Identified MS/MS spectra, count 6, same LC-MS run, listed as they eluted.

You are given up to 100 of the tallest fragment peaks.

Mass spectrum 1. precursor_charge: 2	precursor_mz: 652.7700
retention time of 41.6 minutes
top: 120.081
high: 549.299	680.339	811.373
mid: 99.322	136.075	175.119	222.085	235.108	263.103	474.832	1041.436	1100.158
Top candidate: FDDDMMSSSLR with an M+1 precursor
ID confidence: high
Competing matches: none
Molecular formula: C52H82N14O21S2
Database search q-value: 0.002
Explained peaks: 120.081: imm(F); 175.119: y1+; 235.108: a2+; 263.103: b2+; 549.299: y5+; 680.339: y6+; 811.373: y7+; 1041.436: y9+

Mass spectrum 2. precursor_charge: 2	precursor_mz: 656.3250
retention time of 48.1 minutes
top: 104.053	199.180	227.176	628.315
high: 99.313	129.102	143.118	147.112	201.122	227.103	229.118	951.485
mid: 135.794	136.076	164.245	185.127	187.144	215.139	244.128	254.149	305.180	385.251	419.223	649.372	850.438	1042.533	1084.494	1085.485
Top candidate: LDMTGNFLNTGK with an M+1 precursor
ID confidence: high
Competing matches: none
Molecular formula: C56H91N15O19S
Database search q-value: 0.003
Explained peaks: 104.053: imm(M); 129.102: y1-H2O+; 147.112: y1+; 201.122: a2+; 229.118: b2+; 305.180: y3+; 419.223: y4+; 850.438: y8+; 951.485: y9+

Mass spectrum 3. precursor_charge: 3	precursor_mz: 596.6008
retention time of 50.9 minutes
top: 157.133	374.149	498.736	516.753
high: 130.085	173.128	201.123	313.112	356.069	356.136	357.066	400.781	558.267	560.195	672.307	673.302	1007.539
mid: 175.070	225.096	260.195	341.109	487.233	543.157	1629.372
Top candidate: DSQNDIESNINAIHSM
ID confidence: fairly high
Competing matches: none
Molecular formula: C71H114N22O30S
Mass error: +0.8 ppm
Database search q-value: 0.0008
Explained peaks: 175.070: a2+; 313.112: b3-H2O+; 356.136: y3-H2O+; 374.149: y3+; 487.233: y4+; 558.267: y5+; 560.195: b5+; 672.307: y6+

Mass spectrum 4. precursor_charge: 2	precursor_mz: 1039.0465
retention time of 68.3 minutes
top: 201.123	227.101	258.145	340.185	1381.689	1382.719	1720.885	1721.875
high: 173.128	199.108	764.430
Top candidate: SIGVPELPEYEVFQQTLK
ID confidence: fairly high
Competing matches: none
Molecular formula: C96H149N21O30
Mass error: +0.3 ppm
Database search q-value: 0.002
Explained peaks: 173.128: a2+; 199.108: internal PE-CO; 201.123: b2+; 227.101: internal PE; 258.145: b3+; 340.185: internal PEL; 764.430: y6+; 1381.689: y11+; 1720.885: y14+; 1721.875: y14+ iso1

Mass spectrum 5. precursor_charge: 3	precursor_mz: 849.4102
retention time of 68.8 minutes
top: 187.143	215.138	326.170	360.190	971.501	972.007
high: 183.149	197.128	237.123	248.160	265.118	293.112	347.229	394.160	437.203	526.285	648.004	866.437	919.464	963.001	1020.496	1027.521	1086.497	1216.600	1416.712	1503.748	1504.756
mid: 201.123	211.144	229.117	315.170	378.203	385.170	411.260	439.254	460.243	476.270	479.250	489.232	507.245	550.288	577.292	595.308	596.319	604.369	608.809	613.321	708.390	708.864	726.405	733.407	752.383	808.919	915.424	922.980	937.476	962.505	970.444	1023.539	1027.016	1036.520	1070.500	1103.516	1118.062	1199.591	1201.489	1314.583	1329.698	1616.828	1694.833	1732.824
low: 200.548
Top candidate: LTYEPIDLSSILS[Phospho]DGEEKEVTK
ID confidence: high
Competing matches: none
Molecular formula: C108H177N24O44P
Mass error: -0.0 ppm
Explained peaks: 183.149: internal PI-CO; 187.143: a2+; 197.128: b2-H2O+; 201.123: internal LS; 211.144: internal PI; 215.138: b2+; 229.117: internal ID; 237.123: internal TY-CO; 248.160: y2+; 265.118: internal TY; 293.112: internal YE; 326.170: internal PID; 347.229: y3+; 360.190: b3-H2O+; 378.203: b3+; 394.160: internal TYE; 439.254: internal PIDL; 460.243: y8++; 476.270: y4+; 479.250: a4+; 489.232: b4-H2O+; 507.245: b4+; 526.285: internal PIDLS; 604.369: y5+; 608.809: y11-H3PO4++; 613.321: internal PIDLSS; 708.864: y13-H3PO4++; 733.407: y6+; 752.383: y14-H3PO4++; 808.919: y15-H3PO4++; 866.437: y16-H3PO4++; 915.424: y16++; 919.464: y8+; 922.980: y17-H3PO4++; 971.501: y18-H3PO4++; 972.007: y18-H3PO4++ iso1; 1020.496: y18++; 1103.516: y10-H3PO4+; 1201.489: y10+; 1216.600: y11-H3PO4+; 1314.583: y11+; 1329.698: y12-H3PO4+; 1416.712: y13-H3PO4+; 1503.748: y14-H3PO4+; 1504.756: y14-H3PO4+ iso1; 1616.828: y15-H3PO4+

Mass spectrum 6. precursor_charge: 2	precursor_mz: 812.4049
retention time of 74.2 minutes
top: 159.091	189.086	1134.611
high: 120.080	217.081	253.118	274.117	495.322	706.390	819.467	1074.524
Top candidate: SESWSDLLRPVTSF
ID confidence: fairly high
Competing matches: none
Molecular formula: C73H110N18O24
Mass error: +0.7 ppm
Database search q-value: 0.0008
Explained peaks: 120.080: imm(F); 159.091: imm(W); 189.086: a2+; 217.081: b2+; 253.118: y2+; 274.117: internal SW; 706.390: y6+; 819.467: y7+; 1074.524: b9+; 1134.611: y10+

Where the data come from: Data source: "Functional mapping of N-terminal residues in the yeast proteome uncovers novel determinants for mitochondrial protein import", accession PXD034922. Sampled organism(s): Saccharomyces cerevisiae. The study tests whether N-terminal acetyltransferases NatA, NatB and NatC bind translating ribosomes that make specific sets of proteins, especially mitochondrial precursors for NatC. Protein A-tagged catalytic subunits (Ard1p, Nat3p, Mak3p) were immunoprecipitated by selective translating ribosome affinity purification, with an untagged strain as control. Co-purified proteins were identified by label-free LC-MS/MS in two independent experiments. The sample: strain: BY4741; material: cells; genotype: MAK3-protein A tagged; treatment: bait Mak3p (NatC); extract: IgG affinity purification of translating ribosomes (sel-TRAP). Cleavage enzyme: trypsin. MS/MS on Q Exactive, fragmentation by HCD.